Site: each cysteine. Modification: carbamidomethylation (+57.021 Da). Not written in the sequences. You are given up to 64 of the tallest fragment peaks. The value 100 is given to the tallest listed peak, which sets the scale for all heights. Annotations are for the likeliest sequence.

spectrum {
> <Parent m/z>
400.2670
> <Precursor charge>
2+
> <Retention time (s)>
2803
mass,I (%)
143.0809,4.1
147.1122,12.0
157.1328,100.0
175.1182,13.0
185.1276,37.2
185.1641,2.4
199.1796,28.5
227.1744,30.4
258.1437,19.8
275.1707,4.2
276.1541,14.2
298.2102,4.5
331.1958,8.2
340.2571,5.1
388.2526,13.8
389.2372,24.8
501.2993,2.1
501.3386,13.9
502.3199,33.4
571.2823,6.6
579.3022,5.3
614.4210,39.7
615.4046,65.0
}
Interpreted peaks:
y1: 147.11
y2: 276.15
y3: 389.24
y4: 502.32
y5: 615.40
b2: 185.13
b3: 298.21
y2-H2O: 258.14
a2: 157.13
internal-LL-CO: 199.18
internal-LL: 227.17
internal-LLL: 340.26
Interpretation: ALLLLQ[Deamidated]K (fairly confident)
Calculated monoisotopic mass: 798.5215 Da
Matched intensity: 77%
Bonds covered: 5 of 6
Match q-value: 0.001
Observed mass: 798.519 Da

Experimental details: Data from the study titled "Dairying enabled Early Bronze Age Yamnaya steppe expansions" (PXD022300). Digestion protease: trypsin. Data acquired on Q Exactive HF.